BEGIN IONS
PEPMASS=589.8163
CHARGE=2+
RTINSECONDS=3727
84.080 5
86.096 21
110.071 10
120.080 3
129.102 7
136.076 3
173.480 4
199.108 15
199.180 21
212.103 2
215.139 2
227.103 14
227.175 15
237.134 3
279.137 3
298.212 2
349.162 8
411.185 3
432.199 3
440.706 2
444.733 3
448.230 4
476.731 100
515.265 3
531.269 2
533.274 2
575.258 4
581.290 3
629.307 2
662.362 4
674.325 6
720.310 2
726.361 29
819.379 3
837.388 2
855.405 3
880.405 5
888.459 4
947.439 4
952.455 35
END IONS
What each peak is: 279.14 [y2], 515.27 [y4], 629.31 [y5], 726.36 [y6], 855.41 [y7], 952.46 [y8], 476.73 [y8^2], 533.27 [y9^2], 227.18 [b2], 215.14 [y2-64], 662.36 [y6-64], 837.39 [y7-18], 888.46 [y8-64], 444.73 [y8-64^2], 199.18 [a2], 199.11 [int(PE-28)], 212.10 [int(PN)], 227.10 [int(PE)], 237.13 [int(HV)], 349.16 [int(PNH)], 448.23 [int(PNHV)], 575.26 [int(PEPNH)], 674.33 [int(PEPNHV)], 86.10 [imm. L/I], 110.07 [imm. H]
Best hit: LLPEPNHVM(ox)L
Match confidence: 0.99
Competing matches: none
Chemical formula: C53H87N13O15S; Share of listed intensity explained: 86%; Neutral mass: 1177.618 Da; Residues whose order the peaks leave open: H7-V8, M9-L10

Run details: The sample was prepared from Homo sapiens. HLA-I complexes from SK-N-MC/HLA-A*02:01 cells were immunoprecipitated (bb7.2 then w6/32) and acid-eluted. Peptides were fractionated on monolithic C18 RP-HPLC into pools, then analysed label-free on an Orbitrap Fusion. Conditions of this sample: run type: fraction series; strain: SK-N-MC expressing HLA-A*02:01; material: cells; health: Ewing sarcoma; treatment: interferon gamma; dose: 100 IU/mL; time: 24 h; extract: HLA class I peptides (bb7.2 immunoprecipitation); fraction: 3. A protease was not used on the sample before the peptides were measured. Run on Orbitrap Fusion, fragmented with HCD.